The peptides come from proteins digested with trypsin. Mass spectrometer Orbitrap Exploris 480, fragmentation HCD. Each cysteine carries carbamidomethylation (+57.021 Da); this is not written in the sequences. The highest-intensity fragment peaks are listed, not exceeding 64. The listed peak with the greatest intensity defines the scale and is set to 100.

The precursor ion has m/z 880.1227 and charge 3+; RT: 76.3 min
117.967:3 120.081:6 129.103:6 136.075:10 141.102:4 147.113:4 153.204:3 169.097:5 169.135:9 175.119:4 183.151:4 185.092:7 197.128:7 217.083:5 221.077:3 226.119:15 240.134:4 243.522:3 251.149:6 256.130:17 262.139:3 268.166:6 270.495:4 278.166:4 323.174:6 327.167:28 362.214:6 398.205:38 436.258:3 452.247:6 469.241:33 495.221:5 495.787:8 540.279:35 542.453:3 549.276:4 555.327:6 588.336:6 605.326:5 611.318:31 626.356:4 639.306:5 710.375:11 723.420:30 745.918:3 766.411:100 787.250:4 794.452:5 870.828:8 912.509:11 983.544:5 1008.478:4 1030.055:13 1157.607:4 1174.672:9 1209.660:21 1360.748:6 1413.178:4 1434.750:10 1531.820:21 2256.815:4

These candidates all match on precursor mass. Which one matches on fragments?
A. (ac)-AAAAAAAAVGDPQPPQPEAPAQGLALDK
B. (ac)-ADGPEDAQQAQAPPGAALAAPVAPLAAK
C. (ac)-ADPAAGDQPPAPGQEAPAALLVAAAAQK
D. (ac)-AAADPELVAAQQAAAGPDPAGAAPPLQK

Pick A, (ac)-AAAAAAAAVGDPQPPQPEAPAQGLALDK. Matched fragment ions of the b and y series: 17 for A, 1 for B, 1 for C and 4 for D.

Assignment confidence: high, 99%
Assigned peaks: y15 2+ at 766.41, b5 at 398.21, b7 at 540.28, b6 at 469.24, b8 at 611.32, b4 at 327.17, y15 at 1531.82, y12 at 1209.66, b3 at 256.13, PQ internal at 226.12, y9 at 912.51, b9 at 710.38, y14 at 1434.75, b2 at 185.09, PQP internal at 323.17, y1-H2O at 129.10, y10 at 983.54, AP internal at 169.10, y12 2+ at 605.33, APA internal at 240.13, AP-CO internal at 141.10, y1 at 147.11, y2 at 262.14